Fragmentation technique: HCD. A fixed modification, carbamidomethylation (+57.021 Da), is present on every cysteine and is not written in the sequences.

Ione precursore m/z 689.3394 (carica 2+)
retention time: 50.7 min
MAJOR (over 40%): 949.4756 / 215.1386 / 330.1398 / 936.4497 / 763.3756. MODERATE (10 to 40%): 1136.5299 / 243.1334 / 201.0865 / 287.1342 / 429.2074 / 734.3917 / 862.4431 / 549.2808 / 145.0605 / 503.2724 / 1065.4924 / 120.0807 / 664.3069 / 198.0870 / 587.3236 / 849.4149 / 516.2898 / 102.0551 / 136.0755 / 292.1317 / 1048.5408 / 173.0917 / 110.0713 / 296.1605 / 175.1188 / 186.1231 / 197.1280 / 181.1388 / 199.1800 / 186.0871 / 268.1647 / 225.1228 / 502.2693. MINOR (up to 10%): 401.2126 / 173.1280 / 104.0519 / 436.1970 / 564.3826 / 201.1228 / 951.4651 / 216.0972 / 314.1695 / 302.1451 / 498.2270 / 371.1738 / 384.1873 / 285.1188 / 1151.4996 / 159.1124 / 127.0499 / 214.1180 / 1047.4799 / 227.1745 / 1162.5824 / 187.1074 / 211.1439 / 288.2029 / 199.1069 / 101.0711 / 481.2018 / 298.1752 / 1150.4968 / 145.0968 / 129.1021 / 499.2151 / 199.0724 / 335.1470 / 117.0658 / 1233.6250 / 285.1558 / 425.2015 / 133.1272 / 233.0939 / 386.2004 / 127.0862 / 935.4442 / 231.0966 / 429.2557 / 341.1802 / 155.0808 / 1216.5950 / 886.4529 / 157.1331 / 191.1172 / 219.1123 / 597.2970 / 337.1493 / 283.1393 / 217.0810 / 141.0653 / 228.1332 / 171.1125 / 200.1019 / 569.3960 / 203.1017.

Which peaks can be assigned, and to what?
| m/z | ion |
|---|---|
| 117.07 | a1 |
| 145.06 | b1 |
| 175.12 | y1 |
| 198.09 | b2-H2O |
| 216.10 | b2 |
| 285.16 | int(ANV) |
| 302.15 | a3 |
| 314.17 | int(VVD) |
| 330.14 | b3 |
| 335.15 | y2 |
| 401.21 | a4 |
| 429.21 | b4 |
| 436.20 | y3 |
| 498.23 | b5-H2O |
| 499.22 | b5-NH3 |
| 549.28 | y4 |
| 597.30 | b6-H2O |
| 664.31 | y5 |
| 763.38 | y6 |
| 862.44 | y7 |
| 949.48 | y8 |
| 1048.54 | y9 |
| 1162.58 | y10 |
| 1216.60 | y11-NH3 |
| 1233.63 | y11 |

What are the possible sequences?
[Carbamyl]-TANVSVVDLTCR (0.99)

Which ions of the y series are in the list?
y1, y2, y3, y4, y5, y6, y7, y8, y9, y10 and y11.

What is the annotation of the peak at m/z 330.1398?
For m/z 330.1398, the assignment is b3: the first 3 residues (TAN), charge 1+.